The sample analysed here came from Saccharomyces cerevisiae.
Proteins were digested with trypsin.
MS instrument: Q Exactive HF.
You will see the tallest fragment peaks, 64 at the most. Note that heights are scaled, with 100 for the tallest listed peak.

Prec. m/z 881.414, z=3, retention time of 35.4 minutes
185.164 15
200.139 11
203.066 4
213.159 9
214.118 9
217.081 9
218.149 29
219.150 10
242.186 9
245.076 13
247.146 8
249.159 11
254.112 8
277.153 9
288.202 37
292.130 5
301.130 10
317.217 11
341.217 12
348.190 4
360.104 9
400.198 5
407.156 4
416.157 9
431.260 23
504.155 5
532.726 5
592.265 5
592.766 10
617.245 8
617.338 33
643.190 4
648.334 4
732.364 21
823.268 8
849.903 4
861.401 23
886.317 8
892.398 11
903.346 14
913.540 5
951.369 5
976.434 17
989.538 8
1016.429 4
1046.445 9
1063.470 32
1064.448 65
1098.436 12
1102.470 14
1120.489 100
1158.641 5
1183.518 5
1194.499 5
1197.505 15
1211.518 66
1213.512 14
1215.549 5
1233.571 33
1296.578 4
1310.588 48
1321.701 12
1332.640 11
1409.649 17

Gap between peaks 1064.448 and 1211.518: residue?
The gap comes to 147.070. The residue that fits is phenylalanine (F), residue mass 147.068.

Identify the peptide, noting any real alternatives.
IKYQDEDGDFVVLGSDEDWNVAK (secure, 99%)

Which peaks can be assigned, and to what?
{"VL-CO internal": 185.164, "y2-H2O+": 200.139, "SD internal": 203.066, "VL internal": 213.159, "NV internal": 214.118, "DE-CO internal": 217.081, "y2+": 218.149, "FV-CO internal": 219.150, "b2+": 242.186, "DE internal": 245.076, "FV internal": 247.146, "YQ internal": 292.130, "WN internal": 301.130, "y3+": 317.217, "DED internal": 360.104, "WNV internal": 400.198, "YQD internal": 407.156, "DWN internal": 416.157, "y4+": 431.260, "b9++": 532.726, "y5+": 617.338, "b5+": 648.334, "y6+": 732.364, "y7+": 861.401, "b7+": 892.398, "y8+": 976.434, "b9-H2O+": 1046.445, "y9+": 1063.470, "b9+": 1064.448, "y10-H2O+": 1102.470, "y10+": 1120.489, "a10+": 1183.518, "b10-NH3+": 1194.499, "b10+": 1211.518, "y11-H2O+": 1215.549, "y11+": 1233.571, "b11+": 1310.588, "y12+": 1332.640, "b12+": 1409.649}